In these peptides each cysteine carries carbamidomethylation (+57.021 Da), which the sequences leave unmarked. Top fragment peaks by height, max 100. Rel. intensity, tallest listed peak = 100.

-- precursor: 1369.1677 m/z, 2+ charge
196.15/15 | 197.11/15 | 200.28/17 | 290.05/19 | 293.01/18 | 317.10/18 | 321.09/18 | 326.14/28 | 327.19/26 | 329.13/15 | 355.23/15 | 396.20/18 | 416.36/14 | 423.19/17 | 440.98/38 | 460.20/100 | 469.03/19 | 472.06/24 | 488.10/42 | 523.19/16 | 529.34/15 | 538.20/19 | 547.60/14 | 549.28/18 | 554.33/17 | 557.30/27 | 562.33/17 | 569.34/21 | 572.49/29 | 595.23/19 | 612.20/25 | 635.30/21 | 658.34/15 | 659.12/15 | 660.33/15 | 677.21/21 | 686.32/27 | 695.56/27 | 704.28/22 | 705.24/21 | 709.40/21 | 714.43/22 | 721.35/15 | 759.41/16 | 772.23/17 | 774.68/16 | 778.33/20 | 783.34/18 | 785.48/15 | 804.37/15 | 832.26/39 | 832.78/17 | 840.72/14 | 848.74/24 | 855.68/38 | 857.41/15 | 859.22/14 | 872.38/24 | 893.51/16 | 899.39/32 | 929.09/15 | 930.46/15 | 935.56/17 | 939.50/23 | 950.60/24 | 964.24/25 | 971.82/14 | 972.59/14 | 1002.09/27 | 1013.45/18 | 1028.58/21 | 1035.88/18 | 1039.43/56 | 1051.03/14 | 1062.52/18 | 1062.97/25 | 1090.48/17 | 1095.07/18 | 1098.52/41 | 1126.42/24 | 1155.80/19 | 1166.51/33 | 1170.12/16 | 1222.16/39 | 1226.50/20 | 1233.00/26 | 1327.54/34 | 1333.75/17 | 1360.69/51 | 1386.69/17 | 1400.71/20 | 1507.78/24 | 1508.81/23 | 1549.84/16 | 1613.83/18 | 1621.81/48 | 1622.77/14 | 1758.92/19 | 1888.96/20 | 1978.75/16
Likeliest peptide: YELEDTVEHNSGQYTVLLADAITR
Chance of being right: 0.90
Could also be: nothing close
Mods: none | Formula: C119H185N31O43 | Monoisotopic mass: 2736.3243 Da | Precursor error: -1.2 ppm | Share of listed intensity explained: 20% | Cleavages seen: 9 of 23 | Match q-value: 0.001
Interpreted peaks:
ion	m/z
y4	460.20
y15	1621.81
b9-H2O	1098.52
b7-H2O	832.26
y21²⁺	1166.51
y5-H2O	557.30
y8	872.38
y14	1507.78
y14 iso1	1508.81
y16	1758.92
b2	293.01
y7	759.41
b17	1978.75
y9	971.82
y15 iso1	1622.77

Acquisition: Sample origin: Trichodesmium erythraeum IMS101. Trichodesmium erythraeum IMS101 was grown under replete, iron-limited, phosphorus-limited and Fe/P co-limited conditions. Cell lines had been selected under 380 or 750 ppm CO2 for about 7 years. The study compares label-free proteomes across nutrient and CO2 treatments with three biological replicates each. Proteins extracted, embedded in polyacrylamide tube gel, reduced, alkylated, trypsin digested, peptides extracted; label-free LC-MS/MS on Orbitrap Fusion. Experimental condition: strain: IMS101. The peptides result from digestion with trypsin. Spectrometer: Orbitrap Fusion. Fragments were measured at unit resolution, so match them within 0.5 m/z.